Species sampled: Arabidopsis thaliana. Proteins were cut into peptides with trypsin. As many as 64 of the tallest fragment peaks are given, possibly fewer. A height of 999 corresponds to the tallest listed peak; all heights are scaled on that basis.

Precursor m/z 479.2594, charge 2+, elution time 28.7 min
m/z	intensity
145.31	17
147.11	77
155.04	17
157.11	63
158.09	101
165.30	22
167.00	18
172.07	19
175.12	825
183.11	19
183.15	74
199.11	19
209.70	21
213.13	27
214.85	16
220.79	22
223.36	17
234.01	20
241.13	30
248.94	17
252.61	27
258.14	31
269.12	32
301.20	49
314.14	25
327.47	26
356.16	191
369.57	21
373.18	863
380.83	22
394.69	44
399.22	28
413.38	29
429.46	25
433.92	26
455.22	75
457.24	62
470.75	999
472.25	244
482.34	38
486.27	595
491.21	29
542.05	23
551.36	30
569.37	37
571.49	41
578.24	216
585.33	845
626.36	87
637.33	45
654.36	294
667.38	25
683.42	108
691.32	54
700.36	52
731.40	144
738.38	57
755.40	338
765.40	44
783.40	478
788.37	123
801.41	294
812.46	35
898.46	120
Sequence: RTDLPAER [0.99]
Calculated monoisotopic mass: 956.5039 Da; Mass error: +0.3 ppm; Explained intensity: 76%; Neutral mass: 956.504 Da; Residues whose order the peaks leave open: P5-A6
Peak labels:
y1-H2O 157.11
y1-NH3 158.09
y1 175.12
b2-NH3 241.13
b3-NH3 356.16
b3 373.18
y4-NH3 455.22
precursor-NH3^2+ 470.75
y4 472.25
b4 486.27
y5 585.33
a6 626.36
b6-NH3 637.33
b6 654.36
y6 700.36
a7 755.40
b7 783.40
y7 801.41